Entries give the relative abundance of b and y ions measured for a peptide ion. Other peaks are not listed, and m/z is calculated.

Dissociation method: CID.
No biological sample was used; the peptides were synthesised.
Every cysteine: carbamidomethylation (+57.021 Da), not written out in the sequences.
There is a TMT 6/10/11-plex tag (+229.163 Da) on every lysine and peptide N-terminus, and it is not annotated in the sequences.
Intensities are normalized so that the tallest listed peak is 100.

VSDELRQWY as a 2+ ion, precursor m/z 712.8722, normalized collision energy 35
329.239 13 b1
368.160 2 y2
416.271 5 b2
465.266 35 b6(2+)
496.219 1 y3
529.296 24 b7(2+)
531.298 100 b3
622.335 44 b8(2+)
652.320 4 y4
660.340 62 b4
765.404 63 y5
773.424 14 b5
894.447 87 y6
929.525 11 b6
1009.474 6 y7
1057.584 1 b7
1096.506 33 y8

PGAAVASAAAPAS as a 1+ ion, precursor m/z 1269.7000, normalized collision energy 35
455.282 4 b3
526.319 7 b4
625.387 11 b5
696.424 12 b6
783.456 12 b7
854.493 17 b8
925.530 53 b9
996.568 100 b10
1164.657 7 b12

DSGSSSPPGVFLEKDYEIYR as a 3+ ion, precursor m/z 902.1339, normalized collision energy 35
338.182 2 y2
345.197 10 b1
432.229 4 b2
451.266 12 y3
489.251 3 b3
576.283 8 b4
580.309 2 y4
608.332 18 y7(2+)
663.315 9 b5
672.854 3 y8(2+)
729.396 7 y9(2+)
743.372 83 y5
750.347 27 b6
802.930 13 y10(2+)
847.399 2 b7
852.464 5 y11(2+)
858.399 8 y6
880.975 19 y12(2+)
924.001 10 b14(2+)
929.501 7 y13(2+)
978.027 56 y14(2+)
981.515 100 b15(2+)
1001.474 6 b9
1021.543 11 y15(2+)
1063.046 10 b16(2+)
1065.059 9 y16(2+)
1100.542 13 b10
1108.575 7 y17(2+)
1127.568 43 b17(2+)
1137.086 6 y18(2+)
1180.602 30 y19(2+)
1184.110 10 b18(2+)
1215.657 6 y7
1247.611 4 b11
1265.641 27 b19(2+)
1344.700 6 y8
1360.695 3 b12
1457.784 4 y9
1489.737 5 b13
1604.852 6 y10
1703.921 1 y11
1857.995 2 y13
1955.048 2 y14